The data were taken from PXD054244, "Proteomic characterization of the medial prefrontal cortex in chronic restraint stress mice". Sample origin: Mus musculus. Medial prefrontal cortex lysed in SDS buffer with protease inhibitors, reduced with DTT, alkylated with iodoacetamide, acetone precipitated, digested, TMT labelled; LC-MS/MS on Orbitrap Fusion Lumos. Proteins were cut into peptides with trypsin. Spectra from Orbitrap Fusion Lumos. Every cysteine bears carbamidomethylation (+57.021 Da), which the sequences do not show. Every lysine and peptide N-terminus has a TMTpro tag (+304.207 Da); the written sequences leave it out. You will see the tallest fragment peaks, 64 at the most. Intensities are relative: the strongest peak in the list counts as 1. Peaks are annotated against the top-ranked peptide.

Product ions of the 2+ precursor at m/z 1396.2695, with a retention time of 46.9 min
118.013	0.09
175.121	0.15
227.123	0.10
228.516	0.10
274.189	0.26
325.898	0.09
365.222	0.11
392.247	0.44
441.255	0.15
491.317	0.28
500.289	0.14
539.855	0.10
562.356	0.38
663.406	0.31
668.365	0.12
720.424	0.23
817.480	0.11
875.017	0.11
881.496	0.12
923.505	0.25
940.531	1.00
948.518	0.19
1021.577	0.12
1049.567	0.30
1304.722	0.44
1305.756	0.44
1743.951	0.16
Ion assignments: y1 (175.121); y2 (274.189); y4 (500.289); y8 (940.531); b1 (392.247); b2 (491.317); b3 (562.356); b4 (663.406); b5 (720.424); b6 (817.480); b7 (948.518); b8 (1049.567); y8-NH3 (923.505); y9-H2O (1021.577); int PPAV (365.222); int PPVF (441.255)
Sequence: SVATGPMTPQAAAPPAVPPVFPEVR
How sure: 0.99
Mods: only the fixed ones; Elemental formula: C121[13C]7H204N30[15N]2O35S; Monoisotopic mass: 2790.5063 Da; Precursor error: +6.5 ppm; Intensity explained: 70%; Backbone bonds with an ion: 12 of 24; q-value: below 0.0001; Protein match: G protein-regulated inducer of neurite outgrowth 1 (Gprin1, Q3UNH4); Residues: 788-812; Protein's organism: Mus musculus